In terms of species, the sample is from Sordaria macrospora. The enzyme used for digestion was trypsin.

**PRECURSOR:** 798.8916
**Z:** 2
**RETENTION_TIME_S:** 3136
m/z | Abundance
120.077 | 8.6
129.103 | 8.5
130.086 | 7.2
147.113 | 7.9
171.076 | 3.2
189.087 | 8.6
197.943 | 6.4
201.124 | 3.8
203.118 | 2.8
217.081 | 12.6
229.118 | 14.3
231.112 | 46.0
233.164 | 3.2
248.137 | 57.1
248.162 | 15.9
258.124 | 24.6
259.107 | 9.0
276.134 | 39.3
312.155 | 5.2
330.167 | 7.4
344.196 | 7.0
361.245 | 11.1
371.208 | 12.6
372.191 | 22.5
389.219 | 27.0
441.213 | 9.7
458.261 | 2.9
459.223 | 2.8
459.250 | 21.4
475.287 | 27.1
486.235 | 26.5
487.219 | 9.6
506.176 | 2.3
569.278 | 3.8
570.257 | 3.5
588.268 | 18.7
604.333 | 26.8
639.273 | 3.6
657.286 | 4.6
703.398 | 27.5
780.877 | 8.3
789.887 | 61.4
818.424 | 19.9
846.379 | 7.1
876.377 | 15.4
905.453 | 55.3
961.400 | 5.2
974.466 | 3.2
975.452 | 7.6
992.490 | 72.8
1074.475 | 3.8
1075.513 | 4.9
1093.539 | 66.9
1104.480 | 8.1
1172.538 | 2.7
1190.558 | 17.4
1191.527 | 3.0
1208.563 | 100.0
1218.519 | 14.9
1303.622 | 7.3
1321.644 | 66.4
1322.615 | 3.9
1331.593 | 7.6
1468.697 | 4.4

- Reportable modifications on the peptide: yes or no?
  Nope.

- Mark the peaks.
  147.11	y1
248.16	y2
361.25	y3
475.29	y4
604.33	y5
703.40	y6
818.42	y7
905.45	y8
992.49	y9
1093.54	y10
1208.56	y11
1321.64	y12
276.13	b2
389.22	b3
129.10	y1-H2O
130.09	y1-NH3
458.26	y4-NH3
1190.56	y11-H2O
1191.53	y11-NH3
258.12	b2-H2O
259.11	b2-NH3
371.21	b3-H2O
372.19	b3-NH3
486.24	b4-H2O
487.22	b4-NH3
588.27	b5-NH3
876.38	b8-H2O
1104.48	b10-H2O
1218.52	b11-H2O
248.14	a2
789.89	p-H2O²⁺
171.08	internal TS-H2O
189.09	internal TS
201.12	internal LD-CO
217.08	internal DT
229.12	internal LD
312.16	internal LDT-H2O
330.17	internal LDT

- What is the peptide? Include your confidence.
  QFLDTSSDVENLTK 99%

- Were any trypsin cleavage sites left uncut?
  No, none.